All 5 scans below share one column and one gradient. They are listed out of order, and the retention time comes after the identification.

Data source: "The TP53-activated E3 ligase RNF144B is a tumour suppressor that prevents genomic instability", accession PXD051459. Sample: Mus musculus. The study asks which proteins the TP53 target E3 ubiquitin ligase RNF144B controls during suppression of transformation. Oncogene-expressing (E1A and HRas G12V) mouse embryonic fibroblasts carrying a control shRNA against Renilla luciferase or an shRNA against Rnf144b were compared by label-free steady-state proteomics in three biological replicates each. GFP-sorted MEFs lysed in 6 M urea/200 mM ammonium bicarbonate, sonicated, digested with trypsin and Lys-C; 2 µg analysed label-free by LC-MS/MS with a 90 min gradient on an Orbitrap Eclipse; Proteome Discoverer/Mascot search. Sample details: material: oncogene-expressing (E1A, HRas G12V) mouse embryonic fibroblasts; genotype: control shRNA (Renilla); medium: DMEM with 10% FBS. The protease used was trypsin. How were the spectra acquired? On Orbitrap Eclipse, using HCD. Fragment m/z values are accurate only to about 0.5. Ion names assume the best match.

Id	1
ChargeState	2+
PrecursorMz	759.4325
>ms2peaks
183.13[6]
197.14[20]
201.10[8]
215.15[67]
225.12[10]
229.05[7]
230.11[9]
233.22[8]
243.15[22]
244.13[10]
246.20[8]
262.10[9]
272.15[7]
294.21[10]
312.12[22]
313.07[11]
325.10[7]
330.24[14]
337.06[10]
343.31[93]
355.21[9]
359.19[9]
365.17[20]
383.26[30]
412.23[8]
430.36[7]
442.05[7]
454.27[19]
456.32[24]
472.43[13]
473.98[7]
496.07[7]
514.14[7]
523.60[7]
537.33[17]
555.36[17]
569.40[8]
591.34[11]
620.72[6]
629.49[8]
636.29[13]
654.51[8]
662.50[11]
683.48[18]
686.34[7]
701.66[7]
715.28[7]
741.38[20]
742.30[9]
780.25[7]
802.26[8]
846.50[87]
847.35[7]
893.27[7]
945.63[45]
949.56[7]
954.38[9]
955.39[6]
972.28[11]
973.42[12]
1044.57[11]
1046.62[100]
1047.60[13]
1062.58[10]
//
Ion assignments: 246.20 = y2, 343.31 = y3, 456.32 = y4, 569.40 = y5, 683.48 = y6, 846.50 = y7, 945.63 = y8, 1046.62 = y9, 243.15 = b2, 330.24 = b3, 949.56 = b9, 1062.58 = b10, 225.12 = b2-H2O, 312.12 = b3-H2O, 383.26 = b4-H2O, 454.27 = b5-H2O, 555.36 = b6-H2O, 654.51 = b7-H2O, 1044.57 = b10-H2O, 215.15 = a2, 847.35 = y7 13C, 1047.60 = y9 13C
Best candidate: ELSAATVYNLLPVK
ID confidence: 99%
Eluted at 90.7 min

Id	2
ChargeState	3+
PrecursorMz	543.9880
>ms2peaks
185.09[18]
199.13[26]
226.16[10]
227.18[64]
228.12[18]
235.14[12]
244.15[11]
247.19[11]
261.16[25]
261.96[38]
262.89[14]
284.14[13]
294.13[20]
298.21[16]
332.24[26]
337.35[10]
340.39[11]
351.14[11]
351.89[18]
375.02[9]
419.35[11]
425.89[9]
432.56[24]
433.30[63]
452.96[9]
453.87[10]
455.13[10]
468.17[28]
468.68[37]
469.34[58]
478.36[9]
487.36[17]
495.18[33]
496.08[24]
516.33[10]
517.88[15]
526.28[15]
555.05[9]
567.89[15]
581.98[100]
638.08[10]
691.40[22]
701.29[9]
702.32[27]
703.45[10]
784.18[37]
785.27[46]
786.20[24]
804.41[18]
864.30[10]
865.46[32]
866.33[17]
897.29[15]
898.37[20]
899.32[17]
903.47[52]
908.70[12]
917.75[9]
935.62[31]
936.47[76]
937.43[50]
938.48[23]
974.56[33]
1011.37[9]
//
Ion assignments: 419.35 = y7^2, 702.32 = y12^2, 468.68 = y12^3, 227.18 = b2, 517.88 = b9^2, 691.40 = y6-H2O, 199.13 = a2, 468.17 = y4 or b4, 581.98 = y10^2 or b10^2
Best candidate: LLQLHSTQLQLHAK
ID confidence: 85%
Eluted at 73.8 min

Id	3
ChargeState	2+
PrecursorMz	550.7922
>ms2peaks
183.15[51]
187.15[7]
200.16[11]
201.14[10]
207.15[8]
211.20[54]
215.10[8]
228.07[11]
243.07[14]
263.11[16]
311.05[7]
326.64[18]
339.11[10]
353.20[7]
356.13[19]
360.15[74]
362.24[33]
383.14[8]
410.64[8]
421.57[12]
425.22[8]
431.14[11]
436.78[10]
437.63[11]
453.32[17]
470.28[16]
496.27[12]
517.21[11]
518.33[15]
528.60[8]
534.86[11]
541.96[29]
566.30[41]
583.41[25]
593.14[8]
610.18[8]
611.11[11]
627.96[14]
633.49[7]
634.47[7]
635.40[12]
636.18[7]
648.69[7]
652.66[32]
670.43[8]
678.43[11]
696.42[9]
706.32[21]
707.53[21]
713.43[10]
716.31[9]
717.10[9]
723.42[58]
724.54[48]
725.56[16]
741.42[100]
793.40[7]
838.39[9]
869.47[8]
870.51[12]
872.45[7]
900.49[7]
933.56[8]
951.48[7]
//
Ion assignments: 263.11 = y2, 360.15 = y3, 431.14 = y4, 518.33 = y5, 243.07 = b2, 356.13 = b3, 470.28 = b4, 583.41 = b5, 670.43 = b6, 741.42 = b7, 838.39 = b8, 951.48 = b9, 339.11 = b3-NH3, 566.30 = b5-NH3, 723.42 = b7-H2O, 933.56 = b9-H2O, 215.10 = a2, 713.43 = a7, 541.96 = p-H2O^2
Best candidate: QNINLSAPIM
ID confidence: 99%
Eluted at 80.7 min

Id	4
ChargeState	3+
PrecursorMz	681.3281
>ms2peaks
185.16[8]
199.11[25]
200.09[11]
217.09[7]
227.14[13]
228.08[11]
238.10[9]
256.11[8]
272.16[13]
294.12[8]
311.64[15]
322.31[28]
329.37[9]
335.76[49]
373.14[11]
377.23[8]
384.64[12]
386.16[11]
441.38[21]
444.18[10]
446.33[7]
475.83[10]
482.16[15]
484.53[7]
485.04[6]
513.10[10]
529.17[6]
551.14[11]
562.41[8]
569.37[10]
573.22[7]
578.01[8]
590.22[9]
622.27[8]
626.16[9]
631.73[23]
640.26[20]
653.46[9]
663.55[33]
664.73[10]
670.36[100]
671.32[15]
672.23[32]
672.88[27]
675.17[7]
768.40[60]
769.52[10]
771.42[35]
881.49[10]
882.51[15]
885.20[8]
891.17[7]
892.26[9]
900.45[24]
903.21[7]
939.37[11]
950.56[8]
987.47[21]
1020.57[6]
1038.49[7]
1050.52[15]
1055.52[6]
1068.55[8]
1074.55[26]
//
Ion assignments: 272.16 = y2, 373.14 = y3, 444.18 = y4, 573.22 = y5, 670.36 = y6, 335.76 = y6^2, 771.42 = y7, 386.16 = y7^2, 900.45 = y8, 987.47 = y9, 1074.55 = y10, 185.16 = b2, 256.11 = b3, 482.16 = b5, 569.37 = b6, 640.26 = b7, 768.40 = b8, 881.49 = b9, 1055.52 = b11, 238.10 = b3-H2O, 622.27 = b7-H2O, 950.56 = b10-H2O, 475.83 = b10-H2O^2, 1038.49 = b11-NH3, 671.32 = y6 13C, 769.52 = b8 13C
Best candidate: PSAPESAQLSSSETPEATPR
ID confidence: 99%
Eluted at 39.3 min

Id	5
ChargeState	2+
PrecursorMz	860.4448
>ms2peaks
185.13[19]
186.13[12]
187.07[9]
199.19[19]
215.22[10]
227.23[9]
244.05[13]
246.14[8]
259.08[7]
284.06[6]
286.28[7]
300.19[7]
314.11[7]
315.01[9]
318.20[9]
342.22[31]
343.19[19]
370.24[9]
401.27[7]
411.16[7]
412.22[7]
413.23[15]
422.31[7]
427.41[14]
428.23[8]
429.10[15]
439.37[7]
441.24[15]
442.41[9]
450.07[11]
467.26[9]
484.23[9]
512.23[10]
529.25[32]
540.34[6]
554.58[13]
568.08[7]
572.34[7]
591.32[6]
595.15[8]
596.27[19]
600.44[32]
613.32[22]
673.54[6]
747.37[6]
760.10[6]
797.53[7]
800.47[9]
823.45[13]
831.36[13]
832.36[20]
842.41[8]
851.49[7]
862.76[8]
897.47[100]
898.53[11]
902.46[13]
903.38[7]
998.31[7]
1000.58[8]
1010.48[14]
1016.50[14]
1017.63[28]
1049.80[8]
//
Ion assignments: 246.14 = y2, 529.25 = y4, 600.44 = y5, 800.47 = y7, 897.47 = y8, 1010.48 = y9, 554.58 = y10^2, 185.13 = b2, 370.24 = b4, 484.23 = b5, 613.32 = b6, 823.45 = b8, 512.23 = y4-NH3, 467.26 = b5-NH3, 595.15 = b6-H2O, 596.27 = b6-NH3, 902.46 = b9-H2O, 342.22 = a4, 851.49 = p-H2O^2, 898.53 = y8 13C
Best candidate: ALGQNEPLPAEAPWAR
ID confidence: 99%
Eluted at 69.5 min